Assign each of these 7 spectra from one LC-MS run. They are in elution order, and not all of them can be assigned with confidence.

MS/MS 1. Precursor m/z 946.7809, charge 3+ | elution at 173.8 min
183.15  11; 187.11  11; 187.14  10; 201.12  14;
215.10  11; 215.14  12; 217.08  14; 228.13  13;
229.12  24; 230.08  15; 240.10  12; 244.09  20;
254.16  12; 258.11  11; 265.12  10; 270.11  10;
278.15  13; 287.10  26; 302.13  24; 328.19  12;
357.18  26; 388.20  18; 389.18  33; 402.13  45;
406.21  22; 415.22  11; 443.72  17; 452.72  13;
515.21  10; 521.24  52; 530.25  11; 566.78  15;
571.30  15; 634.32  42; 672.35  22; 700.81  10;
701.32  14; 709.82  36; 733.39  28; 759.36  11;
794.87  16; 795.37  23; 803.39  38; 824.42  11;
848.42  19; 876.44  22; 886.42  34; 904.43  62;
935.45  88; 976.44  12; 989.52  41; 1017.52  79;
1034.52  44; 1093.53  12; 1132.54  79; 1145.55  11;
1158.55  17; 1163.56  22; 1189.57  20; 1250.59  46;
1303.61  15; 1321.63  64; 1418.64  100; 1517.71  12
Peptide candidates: {"RPPGYTMTIDGNDVASEVSDVLDQMK": 0.99}
Modified residues: none; Cleavages seen: 21 of 25; From protein: Glucose-6-phosphate isomerase (pgi, Q8KDQ7); Neutral mass: 2837.321 Da; Order taken from the database: R1-P2, P3-Y5, M25-K26
Fragment annotation:
183.15  11 = unknown; 187.11  11 = int. VS; 187.14  10 = int. TI-CO; 201.12  14 = int. ID-CO;
215.10  11 = int. DV; 215.14  12 = int. TI; 217.08  14 = int. SE; 228.13  13 = unknown;
229.12  24 = int. ID; 230.08  15 = int. ND; 240.10  12 = unknown; 244.09  20 = int. DQ;
254.16  12 = b2; 258.11  11 = unknown; 265.12  10 = int. YT; 270.11  10 = unknown;
278.15  13 = y2; 287.10  26 = int. DGN; 302.13  24 = int. VSD; 328.19  12 = int. DVL;
357.18  26 = int. LDQ; 388.20  18 = y3-H2O; 389.18  33 = y3-NH3; 402.13  45 = int. DGND;
406.21  22 = y3; 415.22  11 = int. SDVL; 443.72  17 = b8-H2O²⁺; 452.72  13 = b8²⁺;
515.21  10 = unknown; 521.24  52 = y4; 530.25  11 = unknown; 566.78  15 = b10²⁺;
571.30  15 = b5; 634.32  42 = y5; 672.35  22 = b6; 700.81  10 = b13-H2O²⁺;
701.32  14 = b13-H2O²⁺ isotope; 709.82  36 = b13²⁺; 733.39  28 = y6; 759.36  11 = b14²⁺;
794.87  16 = b15²⁺; 795.37  23 = b15²⁺ isotope; 803.39  38 = b7; 824.42  11 = unknown;
848.42  19 = y7; 876.44  22 = a8; 886.42  34 = b8-H2O; 904.43  62 = b8;
935.45  88 = y8; 976.44  12 = unknown; 989.52  41 = a9; 1017.52  79 = b9;
1034.52  44 = y9; 1093.53  12 = unknown; 1132.54  79 = b10; 1145.55  11 = y10-H2O;
1158.55  17 = unknown; 1163.56  22 = y10; 1189.57  20 = b11; 1250.59  46 = y11;
1303.61  15 = b12; 1321.63  64 = y12; 1418.64  100 = b13; 1517.71  12 = b14

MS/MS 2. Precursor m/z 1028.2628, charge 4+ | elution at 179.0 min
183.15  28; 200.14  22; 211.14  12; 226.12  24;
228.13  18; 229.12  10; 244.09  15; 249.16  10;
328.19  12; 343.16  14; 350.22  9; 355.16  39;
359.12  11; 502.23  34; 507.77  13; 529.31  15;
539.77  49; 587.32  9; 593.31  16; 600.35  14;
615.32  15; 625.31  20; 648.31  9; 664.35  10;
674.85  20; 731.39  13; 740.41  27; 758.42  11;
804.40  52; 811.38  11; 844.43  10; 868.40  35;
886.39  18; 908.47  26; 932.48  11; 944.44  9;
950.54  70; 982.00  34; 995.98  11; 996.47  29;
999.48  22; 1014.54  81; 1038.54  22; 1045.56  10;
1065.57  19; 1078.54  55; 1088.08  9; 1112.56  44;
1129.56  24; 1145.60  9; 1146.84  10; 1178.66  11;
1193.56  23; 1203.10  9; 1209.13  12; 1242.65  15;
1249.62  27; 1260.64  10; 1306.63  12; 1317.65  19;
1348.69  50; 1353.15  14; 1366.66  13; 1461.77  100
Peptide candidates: {"YLDIDHEIIHVIPQEFIVDDQDGVLDPIGM[Oxidation]AGTIM[Oxidation]R": 0.99}
Modified residues: oxidation on M30 and oxidation on M35; Cleavages seen: 20 of 35; From protein: Cell division protein FtsA (ftsA, Q8KGD7); Neutral mass: 4109.022 Da; Order taken from the database: Y1-E7, P13-E15, Q21-G23, P27-I28, G32-R36
Fragment annotation:
183.15  28 = int. IP-CO; 200.14  22 = unknown; 211.14  12 = int. IP; 226.12  24 = int. PQ;
228.13  18 = unknown; 229.12  10 = int. LD; 244.09  15 = int. DQ; 249.16  10 = a2;
328.19  12 = int. IVD; 343.16  14 = unknown; 350.22  9 = int. IHV; 355.16  39 = int. PQE;
359.12  11 = int. DDQ; 502.23  34 = int. PQEF; 507.77  13 = y10-CH4SO²⁺; 529.31  15 = y5-CH4SO;
539.77  49 = y10²⁺; 587.32  9 = unknown; 593.31  16 = y5; 600.35  14 = y6-CH4SO;
615.32  15 = int. PQEFI; 625.31  20 = b10²⁺; 648.31  9 = unknown; 664.35  10 = y6;
674.85  20 = b11²⁺; 731.39  13 = b12²⁺; 740.41  27 = unknown; 758.42  11 = unknown;
804.40  52 = y8-CH4SO; 811.38  11 = y7; 844.43  10 = unknown; 868.40  35 = y8;
886.39  18 = b7; 908.47  26 = b15²⁺; 932.48  11 = unknown; 944.44  9 = unknown;
950.54  70 = unknown; 982.00  34 = b16²⁺; 995.98  11 = unknown; 996.47  29 = unknown;
999.48  22 = b8; 1014.54  81 = y10-CH4SO; 1038.54  22 = b17²⁺; 1045.56  10 = unknown;
1065.57  19 = unknown; 1078.54  55 = y10; 1088.08  9 = b18²⁺; 1112.56  44 = b9;
1129.56  24 = y11-CH4SO; 1145.60  9 = b19²⁺; 1146.84  10 = unknown; 1178.66  11 = unknown;
1193.56  23 = y11; 1203.10  9 = b20²⁺; 1209.13  12 = unknown; 1242.65  15 = y12-CH4SO;
1249.62  27 = b10; 1260.64  10 = unknown; 1306.63  12 = y12; 1317.65  19 = unknown;
1348.69  50 = b11; 1353.15  14 = b23²⁺; 1366.66  13 = unknown; 1461.77  100 = b12

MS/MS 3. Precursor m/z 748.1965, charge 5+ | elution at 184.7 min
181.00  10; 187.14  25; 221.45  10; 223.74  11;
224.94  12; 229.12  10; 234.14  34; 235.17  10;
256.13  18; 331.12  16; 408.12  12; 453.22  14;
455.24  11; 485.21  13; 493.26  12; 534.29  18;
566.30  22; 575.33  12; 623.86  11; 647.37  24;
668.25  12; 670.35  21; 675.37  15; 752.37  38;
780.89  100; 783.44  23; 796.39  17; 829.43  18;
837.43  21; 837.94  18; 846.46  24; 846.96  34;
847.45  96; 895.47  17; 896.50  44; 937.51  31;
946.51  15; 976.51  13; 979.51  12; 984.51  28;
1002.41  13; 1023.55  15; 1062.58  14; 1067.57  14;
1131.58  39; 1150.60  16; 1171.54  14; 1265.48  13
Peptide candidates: {"VKDQAGALIPAHFITEVTATIGGDTVFHAELGSGVSK": 0.90}
Modified residues: none; Cleavages seen: 13 of 36; From protein: Sulfur oxidation protein SoxZ (soxZ, Q8KDM8); Neutral mass: 3735.946 Da; Order taken from the database: V1-A7, I9-E16, V17-T18, A19-T20, G23-V26, A29-E30, G32-V35, S36-K37
Fragment annotation:
181.00  10 = unknown; 187.14  25 = unknown; 221.45  10 = unknown; 223.74  11 = unknown;
224.94  12 = unknown; 229.12  10 = int. EV; 234.14  34 = y2; 235.17  10 = unknown;
256.13  18 = unknown; 331.12  16 = int. GGDT; 408.12  12 = unknown; 453.22  14 = int. PAHF;
455.24  11 = int. VFHA; 485.21  13 = int. FHAE; 493.26  12 = unknown; 534.29  18 = y6;
566.30  22 = unknown; 575.33  12 = unknown; 623.86  11 = unknown; 647.37  24 = y7;
668.25  12 = unknown; 670.35  21 = b7; 675.37  15 = unknown; 752.37  38 = y15²⁺;
780.89  100 = y16²⁺; 783.44  23 = b8; 796.39  17 = unknown; 829.43  18 = unknown;
837.43  21 = y17²⁺; 837.94  18 = b16-NH3²⁺; 846.46  24 = b16²⁺; 846.96  34 = b16²⁺ isotope;
847.45  96 = y9; 895.47  17 = unknown; 896.50  44 = unknown; 937.51  31 = b18-H2O²⁺;
946.51  15 = b18²⁺; 976.51  13 = unknown; 979.51  12 = unknown; 984.51  28 = y10;
1002.41  13 = unknown; 1023.55  15 = b20-H2O²⁺; 1062.58  14 = unknown; 1067.57  14 = unknown;
1131.58  39 = y11; 1150.60  16 = unknown; 1171.54  14 = unknown; 1265.48  13 = unknown

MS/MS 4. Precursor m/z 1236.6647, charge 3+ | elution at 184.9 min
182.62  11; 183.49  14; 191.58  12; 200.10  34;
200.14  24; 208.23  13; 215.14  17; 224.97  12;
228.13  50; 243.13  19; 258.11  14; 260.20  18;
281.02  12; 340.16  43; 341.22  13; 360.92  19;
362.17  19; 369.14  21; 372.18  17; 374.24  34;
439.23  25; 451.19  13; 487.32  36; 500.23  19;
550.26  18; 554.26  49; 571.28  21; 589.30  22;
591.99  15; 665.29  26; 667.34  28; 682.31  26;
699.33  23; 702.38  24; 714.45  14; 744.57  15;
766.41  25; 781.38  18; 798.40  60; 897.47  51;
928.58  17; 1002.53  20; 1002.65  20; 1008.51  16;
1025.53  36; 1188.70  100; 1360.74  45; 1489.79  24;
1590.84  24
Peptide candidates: {"AQLEEQVVQPNQVDLVITLTEGDPYTLNIINIK": 0.90}
Modified residues: none; Cleavages seen: 15 of 32; From protein: Outer membrane protein assembly factor BamA (CT0266, Q8KFQ6); Neutral mass: 3706.972 Da; Order taken from the database: A1-Q2, L3-E5, P10-L19, G22-D23, P24-Y25, T26-L27, N28-I29, I32-K33
Fragment annotation:
182.62  11 = unknown; 183.49  14 = unknown; 191.58  12 = unknown; 200.10  34 = b2;
200.14  24 = int. QV-CO; 208.23  13 = unknown; 215.14  17 = int. IT; 224.97  12 = unknown;
228.13  50 = int. QV; 243.13  19 = int. LE; 258.11  14 = int. EQ; 260.20  18 = y2;
281.02  12 = unknown; 340.16  43 = int. QPN; 341.22  13 = int. LNI; 360.92  19 = unknown;
362.17  19 = int. PYT; 369.14  21 = unknown; 372.18  17 = int. LEE; 374.24  34 = y3;
439.23  25 = int. VQPN; 451.19  13 = unknown; 487.32  36 = y4; 500.23  19 = int. QLEE;
550.26  18 = unknown; 554.26  49 = int. PNQVD; 571.28  21 = b5; 589.30  22 = int. PYTLN;
591.99  15 = unknown; 665.29  26 = unknown; 667.34  28 = int. PNQVDL; 682.31  26 = unknown;
699.33  23 = b6; 702.38  24 = int. PYTLNI; 714.45  14 = y6; 744.57  15 = unknown;
766.41  25 = unknown; 781.38  18 = b7-NH3; 798.40  60 = b7; 897.47  51 = b8;
928.58  17 = y8; 1002.53  20 = unknown; 1002.65  20 = unknown; 1008.51  16 = b9-NH3;
1025.53  36 = b9; 1188.70  100 = y10; 1360.74  45 = y12; 1489.79  24 = y13;
1590.84  24 = y14

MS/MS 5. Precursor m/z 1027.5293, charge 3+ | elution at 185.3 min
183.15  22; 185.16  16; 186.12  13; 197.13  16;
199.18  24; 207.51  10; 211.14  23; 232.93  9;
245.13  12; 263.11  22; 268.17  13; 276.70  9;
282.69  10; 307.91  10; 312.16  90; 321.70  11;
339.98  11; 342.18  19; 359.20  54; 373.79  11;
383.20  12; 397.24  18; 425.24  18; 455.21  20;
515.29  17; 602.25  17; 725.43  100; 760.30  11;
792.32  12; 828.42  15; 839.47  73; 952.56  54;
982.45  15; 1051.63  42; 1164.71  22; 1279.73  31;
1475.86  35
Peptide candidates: {"ILPIEDM[Oxidation]PFMEDGTPVDIVLNPLGVPSR": 0.85, "another sequence or form": 0.15}
Modified residues: oxidation on M7; Cleavages seen: 10 of 27; From protein: DNA-directed RNA polymerase subunit beta (rpoB, Q8KG15); Neutral mass: 3079.566 Da; Order taken from the database: I1-M7, P8-T14, P15-V16, P22-L23, G24-V25, P26-R28
Fragment annotation:
183.15  22 = int. LP-CO; 185.16  16 = unknown; 186.12  13 = unknown; 197.13  16 = int. PV;
199.18  24 = a2; 207.51  10 = unknown; 211.14  23 = int. LP; 232.93  9 = unknown;
245.13  12 = y2-NH3; 263.11  22 = unknown; 268.17  13 = int. PLG; 276.70  9 = unknown;
282.69  10 = unknown; 307.91  10 = unknown; 312.16  90 = int. PVD; 321.70  11 = unknown;
339.98  11 = unknown; 342.18  19 = y3-NH3; 359.20  54 = y3; 373.79  11 = unknown;
383.20  12 = unknown; 397.24  18 = unknown; 425.24  18 = int. PVDI; 455.21  20 = int. PIED;
515.29  17 = y5; 602.25  17 = int. PIEDM[Oxidation]; 725.43  100 = y7; 760.30  11 = unknown;
792.32  12 = unknown; 828.42  15 = b7; 839.47  73 = y8; 952.56  54 = y9;
982.45  15 = unknown; 1051.63  42 = y10; 1164.71  22 = y11; 1279.73  31 = y12;
1475.86  35 = y14

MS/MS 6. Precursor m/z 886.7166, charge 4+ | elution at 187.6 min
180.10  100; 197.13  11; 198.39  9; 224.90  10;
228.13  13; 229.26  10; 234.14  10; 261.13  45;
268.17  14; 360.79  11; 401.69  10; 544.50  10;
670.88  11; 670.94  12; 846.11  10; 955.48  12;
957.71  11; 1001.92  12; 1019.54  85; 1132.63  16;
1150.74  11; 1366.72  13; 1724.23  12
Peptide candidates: {"LM[Oxidation]LEAERVEQVQLAINEWDKLPGILEEFSK": 0.60, "another sequence or form": 0.40}
Neutral mass: 3542.837 Da
Fragment annotation:
180.10  100 = unknown; 197.13  11 = b2-CH4SO; 198.39  9 = unknown; 224.90  10 = unknown;
228.13  13 = unknown; 229.26  10 = unknown; 234.14  10 = y2; 261.13  45 = b2;
268.17  14 = int. LPG; 360.79  11 = unknown; 401.69  10 = unknown; 544.50  10 = unknown;
670.88  11 = unknown; 670.94  12 = unknown; 846.11  10 = unknown; 955.48  12 = unknown;
957.71  11 = unknown; 1001.92  12 = unknown; 1019.54  85 = y9; 1132.63  16 = y10;
1150.74  11 = unknown; 1366.72  13 = unknown; 1724.23  12 = unknown

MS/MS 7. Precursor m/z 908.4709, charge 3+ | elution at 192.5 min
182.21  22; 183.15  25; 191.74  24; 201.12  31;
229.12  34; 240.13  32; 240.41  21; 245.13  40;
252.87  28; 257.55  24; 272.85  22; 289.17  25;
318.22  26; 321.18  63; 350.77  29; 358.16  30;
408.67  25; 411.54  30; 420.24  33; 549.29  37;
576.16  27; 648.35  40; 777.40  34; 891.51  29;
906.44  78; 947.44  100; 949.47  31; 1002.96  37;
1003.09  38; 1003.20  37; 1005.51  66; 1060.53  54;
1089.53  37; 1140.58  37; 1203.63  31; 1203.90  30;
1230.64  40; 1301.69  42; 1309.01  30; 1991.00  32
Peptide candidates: {"AIGFAKDEDILGLFDLVEEVEVSSK": 0.90}
Modified residues: none; Cleavages seen: 10 of 24; From protein: DNA-directed RNA polymerase subunit beta (rpoB, Q8KG15); Neutral mass: 2722.391 Da; Order taken from the database: A1-D9, L11-G12, L13-L16, S23-K25
Fragment annotation:
182.21  22 = unknown; 183.15  25 = unknown; 191.74  24 = unknown; 201.12  31 = unknown;
229.12  34 = unknown; 240.13  32 = unknown; 240.41  21 = unknown; 245.13  40 = unknown;
252.87  28 = unknown; 257.55  24 = unknown; 272.85  22 = unknown; 289.17  25 = unknown;
318.22  26 = unknown; 321.18  63 = y3; 350.77  29 = unknown; 358.16  30 = int. EDI;
408.67  25 = unknown; 411.54  30 = unknown; 420.24  33 = y4; 549.29  37 = y5;
576.16  27 = unknown; 648.35  40 = y6; 777.40  34 = y7; 891.51  29 = unknown;
906.44  78 = y8; 947.44  100 = b9; 949.47  31 = unknown; 1002.96  37 = unknown;
1003.09  38 = unknown; 1003.20  37 = unknown; 1005.51  66 = y9; 1060.53  54 = b10;
1089.53  37 = unknown; 1140.58  37 = unknown; 1203.63  31 = unknown; 1203.90  30 = unknown;
1230.64  40 = b12; 1301.69  42 = unknown; 1309.01  30 = unknown; 1991.00  32 = unknown

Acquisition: The biological material was derived from Chlorobaculum tepidum TLS. Cleavage enzyme: trypsin. Precursor fragmentation: HCD.